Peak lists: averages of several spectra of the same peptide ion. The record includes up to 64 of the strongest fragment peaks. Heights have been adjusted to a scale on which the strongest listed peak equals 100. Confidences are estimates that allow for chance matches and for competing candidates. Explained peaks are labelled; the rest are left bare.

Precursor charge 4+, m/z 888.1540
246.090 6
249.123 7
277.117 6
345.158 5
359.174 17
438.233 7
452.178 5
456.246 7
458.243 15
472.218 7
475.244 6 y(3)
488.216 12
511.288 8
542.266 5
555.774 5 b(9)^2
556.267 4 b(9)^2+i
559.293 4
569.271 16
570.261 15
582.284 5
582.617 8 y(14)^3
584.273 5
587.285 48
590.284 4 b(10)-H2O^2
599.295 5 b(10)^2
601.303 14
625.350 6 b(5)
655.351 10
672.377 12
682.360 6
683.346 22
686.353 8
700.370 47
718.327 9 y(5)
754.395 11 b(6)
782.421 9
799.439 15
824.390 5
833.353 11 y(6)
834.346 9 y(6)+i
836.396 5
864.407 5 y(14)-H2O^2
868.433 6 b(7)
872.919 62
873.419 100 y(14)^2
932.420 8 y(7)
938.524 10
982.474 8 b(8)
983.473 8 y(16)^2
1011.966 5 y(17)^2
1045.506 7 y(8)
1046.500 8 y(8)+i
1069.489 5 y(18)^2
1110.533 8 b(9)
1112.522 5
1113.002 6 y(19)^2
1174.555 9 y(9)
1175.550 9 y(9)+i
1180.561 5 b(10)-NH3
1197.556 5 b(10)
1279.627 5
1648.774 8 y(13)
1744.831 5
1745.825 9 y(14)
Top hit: LFNHLENNQSQSN(+0.98)GGYPPYN(+0.98)VELVDENHYR, 95%
PTMs: deamidation on N13 and deamidation on N20; Elemental formula: C155H221N43O54; Calculated mass: 3548.5869 Da; Intensity explained: 40%; Backbone bonds with an ion: 18 of 29; Protein match: Small heat shock protein IbpA (ibpA, P0C054); Residues: 19-48; Order not shown by the fragments: L1-L5, G15-Y16, P18-V21, E26-N27, H28-R30

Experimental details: In terms of species, the sample is from Escherichia coli. These are HCD spectra.